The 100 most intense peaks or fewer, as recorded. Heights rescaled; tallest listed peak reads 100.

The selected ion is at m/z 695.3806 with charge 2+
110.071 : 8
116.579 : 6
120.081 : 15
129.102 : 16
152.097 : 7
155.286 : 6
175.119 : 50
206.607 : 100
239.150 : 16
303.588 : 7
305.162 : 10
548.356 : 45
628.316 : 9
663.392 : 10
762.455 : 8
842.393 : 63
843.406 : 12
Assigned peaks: 175.119 is y(1) +R; 548.356 is y(4) +ILF; 663.392 is y(5) +D; 762.455 is y(6) +V; 628.316 is b(5); 842.393 is b(7) +VD; 305.162 is y(2)-NH3; 239.150 is b(2)-NH3; 120.081 is Imm-F
Peptide matches: {"VRENEVDILFR": "90%"}
Monoisotopic mass: 1388.7412 Da; Share of listed intensity explained: 58%; Cleavages seen: 4 of 10; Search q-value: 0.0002; Protein's organism: Pyrococcus furiosus; Precursor neutral mass: 1388.747 Da; Residues whose order the peaks leave open: V1-E5, I8-F10

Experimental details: The sample comes from Pyrococcus furiosus. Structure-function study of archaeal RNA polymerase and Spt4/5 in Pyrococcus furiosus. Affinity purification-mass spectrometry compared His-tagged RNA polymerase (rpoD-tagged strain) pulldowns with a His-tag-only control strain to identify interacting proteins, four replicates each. Sample conditions: strain: HisOnly; material: His-tag affinity eluate from cell lysate; genotype: plasmid expressing 6xHis-tag only; treatment: pulldown bait: His-tag only (control); time: 12 hours growth; medium: half-strength SME with yeast extract, peptone, pyruvate; setting: 95 °C, anaerobic. enzyme=trypsin. Analysis was carried out on Q Exactive HF.